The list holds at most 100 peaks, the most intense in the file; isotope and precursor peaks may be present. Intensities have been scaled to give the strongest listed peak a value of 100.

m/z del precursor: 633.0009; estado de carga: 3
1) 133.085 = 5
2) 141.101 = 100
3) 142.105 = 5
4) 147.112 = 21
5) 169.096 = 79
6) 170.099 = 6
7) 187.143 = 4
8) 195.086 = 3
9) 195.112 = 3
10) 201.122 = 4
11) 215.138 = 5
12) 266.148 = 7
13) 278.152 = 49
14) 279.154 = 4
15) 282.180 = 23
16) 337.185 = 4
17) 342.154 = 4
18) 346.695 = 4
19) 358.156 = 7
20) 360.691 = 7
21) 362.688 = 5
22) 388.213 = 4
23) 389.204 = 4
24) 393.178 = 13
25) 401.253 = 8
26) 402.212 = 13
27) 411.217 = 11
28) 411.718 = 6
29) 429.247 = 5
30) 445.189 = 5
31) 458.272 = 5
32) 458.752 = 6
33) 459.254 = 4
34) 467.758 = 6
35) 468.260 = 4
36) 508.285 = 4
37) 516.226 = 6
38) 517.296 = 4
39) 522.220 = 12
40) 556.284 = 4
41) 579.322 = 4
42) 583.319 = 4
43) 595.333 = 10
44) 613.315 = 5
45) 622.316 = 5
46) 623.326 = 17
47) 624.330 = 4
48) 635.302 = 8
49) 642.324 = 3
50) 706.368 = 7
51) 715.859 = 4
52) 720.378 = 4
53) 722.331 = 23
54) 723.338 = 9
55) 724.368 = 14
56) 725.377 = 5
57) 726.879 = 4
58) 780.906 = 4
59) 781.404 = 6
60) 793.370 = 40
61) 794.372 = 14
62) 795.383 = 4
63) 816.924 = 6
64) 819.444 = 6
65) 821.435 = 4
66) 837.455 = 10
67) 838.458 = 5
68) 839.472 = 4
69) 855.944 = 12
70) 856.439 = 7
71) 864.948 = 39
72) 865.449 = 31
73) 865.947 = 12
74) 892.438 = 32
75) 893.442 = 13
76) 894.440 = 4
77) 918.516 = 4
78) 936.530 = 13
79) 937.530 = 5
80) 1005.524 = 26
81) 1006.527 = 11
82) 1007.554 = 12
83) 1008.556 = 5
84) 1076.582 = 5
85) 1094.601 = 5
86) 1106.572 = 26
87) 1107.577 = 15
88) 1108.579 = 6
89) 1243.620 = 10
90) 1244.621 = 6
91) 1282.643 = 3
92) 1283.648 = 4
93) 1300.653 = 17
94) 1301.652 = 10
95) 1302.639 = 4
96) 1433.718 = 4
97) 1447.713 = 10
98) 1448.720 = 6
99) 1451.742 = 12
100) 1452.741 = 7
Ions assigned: y1 (147.112), y2 (278.152), y3 (393.178), y4 (522.220), y5 (635.302), y6 (722.331), y7 (793.370), y8 (892.438), y9 (1005.524), y10 (1106.572), y11 (1243.620), y11(2+) (622.316), y12 (1300.653), y13 (1447.713), y13(2+) (724.368), y14(2+) (780.906), y16(2+) (864.948), b2 (169.096), b3 (266.148), b4 (337.185), y11-H2O(2+) (613.315), y12-H2O (1282.643), y16-H2O(2+) (855.944), b6-H2O (579.322), a2 (141.101), int. TL-CO (187.143), int. GH (195.086), int. PP (195.112), int. SL (201.122), int. TL (215.138), int. PAL (282.180), int. FGH (342.154), int. LED (358.156), int. PALF (429.247), int. SLED (445.189), int. PPALFG (583.319), int. PALFGH (623.326), a2 13C (142.105), b2 13C (170.099), y2 13C (279.154), int. PALFGH 13C (624.330), y6 13C (723.338), y14(2+) 13C (781.404), y7 13C (794.372), y7 13C2 (795.383), y16-H2O(2+) 13C (856.439), y16(2+) 13C (865.449), y16(2+) 13C2 (865.947), y8 13C (893.442), y8 13C2 (894.440), y9 13C (1006.527), y10 13C (1107.577), y10 13C2 (1108.579), y11 13C (1244.621), y12-H2O 13C (1283.648), y12 13C (1301.652), y13 13C (1448.720)
Leading candidate: APPALFGHTLVASLEDMK
How sure: 99%
Formula: C86H137N21O25S
Monoisotopic mass: 1895.9815 Da
Mass error: -0.3 ppm
Explained intensity: 76%
Bond coverage: 16 of 17
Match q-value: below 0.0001
Measured neutral mass: 1895.981 Da

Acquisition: Species in the dataset: Macaca mulatta and Rattus norvegicus. The sample: material: dorsolateral prefrontal cortex; time: 7 years of age; age group: young; extract: heat-stable fraction, total lysate (unenriched). The peptides come from proteins digested with trypsin. Note that the instrument was Q Exactive.